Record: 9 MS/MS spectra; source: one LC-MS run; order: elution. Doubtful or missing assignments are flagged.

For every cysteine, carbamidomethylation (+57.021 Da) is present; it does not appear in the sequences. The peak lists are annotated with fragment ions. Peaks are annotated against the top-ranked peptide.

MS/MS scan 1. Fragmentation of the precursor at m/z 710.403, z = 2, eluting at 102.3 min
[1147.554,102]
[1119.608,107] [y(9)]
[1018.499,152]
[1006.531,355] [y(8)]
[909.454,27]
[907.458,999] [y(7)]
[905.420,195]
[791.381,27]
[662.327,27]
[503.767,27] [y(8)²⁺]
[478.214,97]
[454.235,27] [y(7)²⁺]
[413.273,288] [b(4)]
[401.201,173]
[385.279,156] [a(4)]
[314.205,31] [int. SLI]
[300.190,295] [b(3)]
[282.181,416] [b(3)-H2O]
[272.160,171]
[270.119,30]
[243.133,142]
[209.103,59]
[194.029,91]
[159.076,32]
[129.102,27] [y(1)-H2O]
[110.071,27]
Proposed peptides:
  VSLIVPTRDQYK at M+1 (favoured)
Observed mass: 1418.791 Da (M+1 peak)

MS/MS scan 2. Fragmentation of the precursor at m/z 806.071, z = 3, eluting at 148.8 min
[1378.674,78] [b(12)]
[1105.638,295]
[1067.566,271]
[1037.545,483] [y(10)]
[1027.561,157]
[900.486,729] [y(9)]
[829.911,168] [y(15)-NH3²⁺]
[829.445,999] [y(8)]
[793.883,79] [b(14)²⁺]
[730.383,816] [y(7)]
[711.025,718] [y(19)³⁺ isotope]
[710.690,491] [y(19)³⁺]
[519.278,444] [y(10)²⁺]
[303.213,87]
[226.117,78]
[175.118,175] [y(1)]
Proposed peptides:
  GLDPNKDQSYFLHAVGGQEIAR at M+1 (uncertain)
  GLDPNKDQSYFLHAVGGEQIAR at M+1 (outside chance)
Different peptides fit this precursor.
Observed mass: 2415.191 Da (M+1 peak)

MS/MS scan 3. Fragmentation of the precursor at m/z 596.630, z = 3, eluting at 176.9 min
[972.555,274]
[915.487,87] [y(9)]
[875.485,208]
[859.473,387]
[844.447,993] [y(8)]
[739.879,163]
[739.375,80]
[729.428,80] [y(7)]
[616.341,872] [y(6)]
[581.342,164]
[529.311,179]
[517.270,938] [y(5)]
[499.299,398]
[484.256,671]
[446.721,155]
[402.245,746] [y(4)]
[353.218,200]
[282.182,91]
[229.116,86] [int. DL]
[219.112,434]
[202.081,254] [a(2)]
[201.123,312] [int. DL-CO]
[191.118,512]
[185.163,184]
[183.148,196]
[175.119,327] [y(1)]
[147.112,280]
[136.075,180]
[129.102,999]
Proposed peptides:
  DNNQTANLADLVDAGVR at M+2 (probable)
Calculated mass: 1784.8653 Da; Share of listed intensity explained: 45%; Observed mass: 1786.868 Da (M+2 peak)

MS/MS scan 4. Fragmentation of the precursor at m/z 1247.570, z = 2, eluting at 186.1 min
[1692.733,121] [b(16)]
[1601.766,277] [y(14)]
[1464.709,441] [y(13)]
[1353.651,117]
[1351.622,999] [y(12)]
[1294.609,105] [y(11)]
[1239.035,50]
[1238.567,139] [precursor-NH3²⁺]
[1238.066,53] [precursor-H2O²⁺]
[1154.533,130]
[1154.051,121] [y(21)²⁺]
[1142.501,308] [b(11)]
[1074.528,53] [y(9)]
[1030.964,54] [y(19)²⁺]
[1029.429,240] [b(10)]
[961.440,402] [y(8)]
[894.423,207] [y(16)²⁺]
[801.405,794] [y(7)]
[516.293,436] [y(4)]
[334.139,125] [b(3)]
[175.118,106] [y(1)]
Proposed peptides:
  ADFVSADGEHLGGYICPGMPLMR at M+1 (secure)
Calculated mass: 2492.1287 Da; Share of listed intensity explained: 94%; Observed mass: 2493.125 Da (M+1 peak)

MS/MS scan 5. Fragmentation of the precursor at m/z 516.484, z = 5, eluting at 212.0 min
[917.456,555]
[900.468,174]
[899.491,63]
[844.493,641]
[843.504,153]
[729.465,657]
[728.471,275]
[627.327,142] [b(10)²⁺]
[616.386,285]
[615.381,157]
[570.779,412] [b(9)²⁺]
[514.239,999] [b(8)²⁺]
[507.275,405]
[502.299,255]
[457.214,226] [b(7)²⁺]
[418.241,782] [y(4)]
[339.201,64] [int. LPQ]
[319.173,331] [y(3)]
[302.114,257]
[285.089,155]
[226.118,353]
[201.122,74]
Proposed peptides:
  HRYEVNNNLLPQLVEAGLVVSGR at M+1 (uncertain)
  HRYEVNNNLLPQLIDAGLVVSGR at M+1 (outside chance)
Different peptides fit this precursor.
Observed mass: 2577.384 Da (M+1 peak)

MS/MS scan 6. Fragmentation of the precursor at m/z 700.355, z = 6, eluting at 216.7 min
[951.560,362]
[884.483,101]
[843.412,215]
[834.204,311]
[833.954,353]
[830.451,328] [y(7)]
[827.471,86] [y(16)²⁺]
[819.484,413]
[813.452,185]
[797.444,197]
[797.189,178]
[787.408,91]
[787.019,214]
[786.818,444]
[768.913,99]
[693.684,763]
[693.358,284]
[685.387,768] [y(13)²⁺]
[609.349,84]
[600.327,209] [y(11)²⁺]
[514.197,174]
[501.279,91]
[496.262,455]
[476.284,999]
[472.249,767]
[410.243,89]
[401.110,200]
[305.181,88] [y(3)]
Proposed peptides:
  TVAGEIGSSTMPHKVNPIDFENSEGNLGIANALFQHLASK at M+3 (uncertain)
Observed mass: 4196.086 Da (M+3 peak)

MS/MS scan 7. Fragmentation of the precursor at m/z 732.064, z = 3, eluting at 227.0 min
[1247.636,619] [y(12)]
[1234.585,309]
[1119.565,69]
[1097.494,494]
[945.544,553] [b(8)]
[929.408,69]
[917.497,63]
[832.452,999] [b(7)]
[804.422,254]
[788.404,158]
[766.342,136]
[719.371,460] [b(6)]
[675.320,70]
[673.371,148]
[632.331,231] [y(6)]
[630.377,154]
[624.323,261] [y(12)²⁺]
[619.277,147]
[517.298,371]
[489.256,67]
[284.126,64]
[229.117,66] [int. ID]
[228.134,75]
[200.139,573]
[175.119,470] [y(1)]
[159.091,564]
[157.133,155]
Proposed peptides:
  HELPLELLPNGFSLSAAIDR at M+2 (probable)
Calculated mass: 2191.1637 Da; Share of listed intensity explained: 48%; Observed mass: 2193.170 Da (M+2 peak)

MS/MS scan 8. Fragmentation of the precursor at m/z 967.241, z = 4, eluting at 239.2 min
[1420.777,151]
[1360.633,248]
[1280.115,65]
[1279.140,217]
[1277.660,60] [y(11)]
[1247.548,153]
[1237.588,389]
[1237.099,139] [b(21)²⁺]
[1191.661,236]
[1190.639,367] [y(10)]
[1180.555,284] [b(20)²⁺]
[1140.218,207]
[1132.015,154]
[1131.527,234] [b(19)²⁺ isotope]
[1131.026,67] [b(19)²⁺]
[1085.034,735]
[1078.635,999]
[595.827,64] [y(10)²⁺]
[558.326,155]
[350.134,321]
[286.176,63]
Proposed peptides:
  ESSYLTREELFDNDHIPVDVLISPEQVVTNYIK at M+3 (uncertain)
Observed mass: 3864.935 Da (M+3 peak)

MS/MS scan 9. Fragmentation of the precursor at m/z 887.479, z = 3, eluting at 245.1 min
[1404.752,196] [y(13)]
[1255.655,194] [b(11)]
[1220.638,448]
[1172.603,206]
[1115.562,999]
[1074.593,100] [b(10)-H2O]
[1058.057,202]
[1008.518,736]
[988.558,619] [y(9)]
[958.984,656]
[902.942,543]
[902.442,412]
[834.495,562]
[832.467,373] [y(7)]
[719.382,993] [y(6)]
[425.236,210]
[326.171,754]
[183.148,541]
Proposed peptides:
  DLHQITIGTIYPATFGVLPNFVSR at M+1 (uncertain)
Observed mass: 2659.415 Da (M+1 peak)

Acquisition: The sample derives from Pseudomonas putida KT2440. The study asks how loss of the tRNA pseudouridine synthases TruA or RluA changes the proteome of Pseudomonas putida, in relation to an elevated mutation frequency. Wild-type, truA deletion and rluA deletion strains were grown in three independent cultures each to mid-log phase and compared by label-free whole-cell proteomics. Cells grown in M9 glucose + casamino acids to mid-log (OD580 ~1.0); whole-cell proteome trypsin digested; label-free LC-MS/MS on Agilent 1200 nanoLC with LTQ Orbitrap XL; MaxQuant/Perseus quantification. Sample conditions: strain: PaW85 (KT2440 isogenic); material: whole cells; genotype: rluA deletion; medium: M9 glucose + casamino acids; time: mid-log phase. The proteins had been digested by trypsin. The instrument was LTQ Orbitrap XL.